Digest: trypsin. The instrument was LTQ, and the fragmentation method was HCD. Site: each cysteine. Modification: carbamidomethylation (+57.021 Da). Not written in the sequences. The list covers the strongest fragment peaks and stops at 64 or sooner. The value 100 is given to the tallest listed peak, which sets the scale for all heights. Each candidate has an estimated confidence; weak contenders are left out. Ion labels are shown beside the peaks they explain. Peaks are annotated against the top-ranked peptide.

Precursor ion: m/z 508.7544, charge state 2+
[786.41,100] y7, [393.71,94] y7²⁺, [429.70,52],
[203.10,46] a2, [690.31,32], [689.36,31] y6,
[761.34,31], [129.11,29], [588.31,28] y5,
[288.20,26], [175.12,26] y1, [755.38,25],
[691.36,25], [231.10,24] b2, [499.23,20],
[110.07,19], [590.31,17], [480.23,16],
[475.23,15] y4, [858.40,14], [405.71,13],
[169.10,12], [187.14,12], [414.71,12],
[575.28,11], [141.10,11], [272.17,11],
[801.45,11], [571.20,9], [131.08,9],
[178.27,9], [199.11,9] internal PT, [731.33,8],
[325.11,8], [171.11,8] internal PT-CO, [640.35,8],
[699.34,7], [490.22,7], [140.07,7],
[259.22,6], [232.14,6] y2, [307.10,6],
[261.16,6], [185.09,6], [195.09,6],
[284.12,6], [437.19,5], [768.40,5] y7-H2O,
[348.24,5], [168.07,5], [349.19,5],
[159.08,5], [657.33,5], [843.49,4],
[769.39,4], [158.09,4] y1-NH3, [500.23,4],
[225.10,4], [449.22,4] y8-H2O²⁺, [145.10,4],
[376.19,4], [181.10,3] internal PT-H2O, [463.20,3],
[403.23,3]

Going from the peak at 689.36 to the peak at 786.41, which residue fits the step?
The gap equals 97.05 and corresponds to proline (P), which has a residue mass of 97.05.

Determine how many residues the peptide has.
Number of residues: 9.

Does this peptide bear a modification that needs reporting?
None.

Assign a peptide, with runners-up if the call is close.
TEPTLNEGR
Assignment confidence: 0.99

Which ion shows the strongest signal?
That peak, m/z 786.41, is y7: the last 7 residues (PTLNEGR), charge 1+.